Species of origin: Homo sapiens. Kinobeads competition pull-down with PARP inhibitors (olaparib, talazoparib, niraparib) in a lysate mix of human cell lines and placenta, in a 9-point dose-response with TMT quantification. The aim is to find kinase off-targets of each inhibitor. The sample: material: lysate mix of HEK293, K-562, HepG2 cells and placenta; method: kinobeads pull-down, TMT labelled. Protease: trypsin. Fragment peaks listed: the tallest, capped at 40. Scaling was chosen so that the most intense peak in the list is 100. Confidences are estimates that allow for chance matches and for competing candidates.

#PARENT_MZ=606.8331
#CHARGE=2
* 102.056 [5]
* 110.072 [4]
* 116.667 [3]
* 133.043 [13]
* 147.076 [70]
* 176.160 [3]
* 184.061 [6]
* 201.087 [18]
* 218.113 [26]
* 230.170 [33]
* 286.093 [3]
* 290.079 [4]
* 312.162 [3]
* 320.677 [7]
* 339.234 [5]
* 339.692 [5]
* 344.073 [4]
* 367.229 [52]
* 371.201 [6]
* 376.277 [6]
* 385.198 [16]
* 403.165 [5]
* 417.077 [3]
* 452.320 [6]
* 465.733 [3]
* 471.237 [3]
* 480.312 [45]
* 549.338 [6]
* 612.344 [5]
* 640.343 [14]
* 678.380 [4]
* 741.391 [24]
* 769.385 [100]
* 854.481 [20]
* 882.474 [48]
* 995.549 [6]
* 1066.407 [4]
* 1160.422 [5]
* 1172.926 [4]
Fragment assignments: 147.076 [y1]; 218.113 [y2]; 367.229 [b1]; 480.312 [b2]; 640.343 [b3]; 769.385 [b4]; 385.198 [b4^2+]; 882.474 [b5]; 995.549 [b6]; 201.087 [y2-NH3]; 339.234 [a1]; 452.320 [a2]; 612.344 [a3]; 741.391 [a4]; 854.481 [a5]; 290.079 [int. C[Carbamidomethyl]E]; 403.165 [int. LC[Carbamidomethyl]E]; 102.056 [immonium E]; 110.072 [immonium H]; 133.043 [immonium C(cam)]; 230.170 [cleaved tag]
Leading candidate: [TMT6plex]-HLC[Carbamidomethyl]ELLAQ
Assignment confidence: 0.99
Elemental formula: C50[13C]4H90N13[15N]O15S
Calculated monoisotopic mass: 1211.6535 Da
Precursor error: -1.6 ppm
Share of listed intensity explained: 87%
Bond coverage: 7 of 7
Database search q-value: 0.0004
Neutral mass: 1211.652 Da
Specificity: one end was not made by the enzyme
Residues whose order the peaks leave open: none